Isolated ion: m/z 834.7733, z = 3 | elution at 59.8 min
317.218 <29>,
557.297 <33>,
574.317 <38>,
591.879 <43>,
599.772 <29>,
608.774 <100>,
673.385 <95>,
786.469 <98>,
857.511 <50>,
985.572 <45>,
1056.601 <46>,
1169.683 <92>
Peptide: TNDKAGDGTTTATVLAQAIVQEGLK (prob. 90%)
Mods: none
Formula: C105H180N30O40
Precursor error: +0.3 ppm
Bond coverage: 8 of 24
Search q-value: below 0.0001
Source protein: Chaperonin GroEL (groEL, B8H163)
Position in protein: 81-105
Taxon: Caulobacter vibrioides
Order not shown by the fragments: T1-V14, Q21-E22, G23-K25
Fragment annotation: y3+ = 317.22, y5+ = 574.32, y6+ = 673.39, y7+ = 786.47, y8+ = 857.51, y9+ = 985.57, y10+ = 1056.60, y11+ = 1169.68, b13-H2O++ = 608.77

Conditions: Species of origin: Caulobacter vibrioides. Recorded for this sample: strain: NA1000 derivative; material: cells; extract: anti-FLAG co-immunoprecipitation after formaldehyde crosslinking. Enzyme: trypsin. MS/MS on Q Exactive Plus, fragmentation by HCD.